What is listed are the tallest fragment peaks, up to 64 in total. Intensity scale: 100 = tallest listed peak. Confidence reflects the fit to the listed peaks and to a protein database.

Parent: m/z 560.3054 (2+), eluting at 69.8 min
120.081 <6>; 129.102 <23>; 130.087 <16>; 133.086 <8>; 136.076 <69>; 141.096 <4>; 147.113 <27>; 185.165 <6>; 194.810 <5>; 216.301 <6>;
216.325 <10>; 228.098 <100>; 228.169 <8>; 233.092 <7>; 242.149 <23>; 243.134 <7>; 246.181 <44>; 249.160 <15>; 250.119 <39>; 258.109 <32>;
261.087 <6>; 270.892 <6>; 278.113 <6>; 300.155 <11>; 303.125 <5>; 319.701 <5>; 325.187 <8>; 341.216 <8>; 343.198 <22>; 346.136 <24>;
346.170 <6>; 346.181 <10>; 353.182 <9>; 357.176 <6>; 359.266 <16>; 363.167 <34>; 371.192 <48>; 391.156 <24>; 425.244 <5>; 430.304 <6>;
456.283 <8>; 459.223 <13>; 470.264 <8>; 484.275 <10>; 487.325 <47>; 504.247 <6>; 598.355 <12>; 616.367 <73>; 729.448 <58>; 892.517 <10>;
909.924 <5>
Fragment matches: [(147.113, "y1 +K"), (246.181, "y2 +V"), (359.266, "y3 +I"), (430.304, "y4 +A"), (487.325, "y5 +G"), (616.367, "y6 +E"), (729.448, "y7 +L"), (892.517, "y8 +Y"), (228.098, "b2 +[Acetyl]-AN"), (391.156, "b3 +Y"), (504.247, "b4 +L"), (129.102, "y1-H2O"), (130.087, "y1-NH3"), (228.169, "y2-H2O"), (598.355, "y6-H2O"), (363.167, "a3"), (242.149, "int. GAI"), (243.134, "int. LE"), (250.119, "int. NY-CO"), (258.109, "int. EGA"), (278.113, "int. NY"), (300.155, "int. LEG"), (341.216, "int. GAIV"), (371.192, "int. LEGA"), (136.076, "Imm-Y")]
Peptide call: [Acetyl]-ANYLEGAIVK, confident
Elemental formula: C51H82N12O16
Calculated monoisotopic mass: 1118.5972 Da
Precursor error: -0.8 ppm
Intensity explained: 77%
Cleavages seen: 8 of 9
From protein: Uncharacterized protein (KXV57_004309, A0A229YBC8)
Protein positions: 2-11
Species: Aspergillus fumigatus
Precursor neutral mass: 1118.596 Da

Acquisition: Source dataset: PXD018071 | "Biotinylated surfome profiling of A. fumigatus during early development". Origin (species): Aspergillus fumigatus CEA10. Conditions of this sample: strain: CEA10; extract: SDS buffer extract. The sample was digested using trypsin. MS used: Q Exactive HF.